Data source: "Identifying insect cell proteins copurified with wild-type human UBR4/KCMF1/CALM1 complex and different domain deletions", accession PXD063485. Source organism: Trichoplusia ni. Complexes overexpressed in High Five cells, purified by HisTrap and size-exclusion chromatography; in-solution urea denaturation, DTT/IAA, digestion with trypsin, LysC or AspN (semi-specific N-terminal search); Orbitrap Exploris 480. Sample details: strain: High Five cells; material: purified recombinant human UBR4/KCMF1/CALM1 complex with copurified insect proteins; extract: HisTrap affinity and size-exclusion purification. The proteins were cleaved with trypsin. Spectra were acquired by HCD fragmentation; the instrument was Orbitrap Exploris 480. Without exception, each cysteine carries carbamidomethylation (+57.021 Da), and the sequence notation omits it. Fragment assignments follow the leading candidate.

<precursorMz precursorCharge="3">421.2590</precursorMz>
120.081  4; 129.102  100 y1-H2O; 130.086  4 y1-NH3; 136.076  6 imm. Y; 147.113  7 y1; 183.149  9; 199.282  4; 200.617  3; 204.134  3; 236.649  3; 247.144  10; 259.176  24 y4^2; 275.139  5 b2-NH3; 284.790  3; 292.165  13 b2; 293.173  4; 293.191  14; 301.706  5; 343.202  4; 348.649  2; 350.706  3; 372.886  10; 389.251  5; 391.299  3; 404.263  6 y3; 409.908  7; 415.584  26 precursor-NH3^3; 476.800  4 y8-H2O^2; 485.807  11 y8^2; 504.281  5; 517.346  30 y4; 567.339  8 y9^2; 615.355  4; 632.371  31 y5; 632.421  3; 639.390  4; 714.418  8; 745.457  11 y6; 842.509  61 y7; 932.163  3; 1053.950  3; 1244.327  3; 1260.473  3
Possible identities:
* KYKPLDLRTK [almost certain]
PTMs: none | Chemical formula: C58H100N16O15 | Theoretical neutral mass: 1260.7554 Da | Share of listed intensity explained: 73% | Species: Trichoplusia ni | Neutral mass: 1260.755 Da | Residues whose order the peaks leave open: R8-T9